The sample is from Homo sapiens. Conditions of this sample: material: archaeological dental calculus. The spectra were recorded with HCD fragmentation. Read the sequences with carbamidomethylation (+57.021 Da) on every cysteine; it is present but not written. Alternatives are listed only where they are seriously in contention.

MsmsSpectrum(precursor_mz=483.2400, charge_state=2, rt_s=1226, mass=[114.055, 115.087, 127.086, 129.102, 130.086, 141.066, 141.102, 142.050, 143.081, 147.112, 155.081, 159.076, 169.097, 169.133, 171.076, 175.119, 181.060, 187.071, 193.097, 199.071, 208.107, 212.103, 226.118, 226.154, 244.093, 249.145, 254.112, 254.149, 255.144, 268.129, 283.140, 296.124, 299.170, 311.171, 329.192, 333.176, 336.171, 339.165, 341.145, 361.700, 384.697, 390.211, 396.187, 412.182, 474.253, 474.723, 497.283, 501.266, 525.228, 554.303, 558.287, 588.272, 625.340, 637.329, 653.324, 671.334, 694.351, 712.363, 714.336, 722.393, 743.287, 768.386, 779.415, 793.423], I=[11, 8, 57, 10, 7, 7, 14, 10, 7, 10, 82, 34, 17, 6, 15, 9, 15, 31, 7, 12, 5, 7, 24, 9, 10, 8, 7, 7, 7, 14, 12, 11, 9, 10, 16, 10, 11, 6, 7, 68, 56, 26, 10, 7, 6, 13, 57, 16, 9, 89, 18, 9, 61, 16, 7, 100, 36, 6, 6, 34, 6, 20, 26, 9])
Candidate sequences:
- N[Deamidated]AGPAGPAGPR (confidence 90%)
Formula: C40H64N14O14; Error: -7.4 ppm; Matched intensity: 41%; Backbone bonds with an ion: 7 of 10; Protein's organism: Homo sapiens
Fragment assignments: 554.303 -> y6+ | 361.700 -> y8++ | 625.340 -> y7+ | 497.283 -> y5+ | 722.393 -> y8+ | 159.076 -> a2+ | 187.071 -> b2+ | 390.211 -> y9++ | 779.415 -> y9+ | 226.118 -> internal-AGP | 329.192 -> y3+ | 283.140 -> internal-GPAG | 244.093 -> b3+ | 175.119 -> y1+ | 249.145 -> y5++ | 341.145 -> b4+ | 255.144 -> y2-NH3+ | 412.182 -> b5+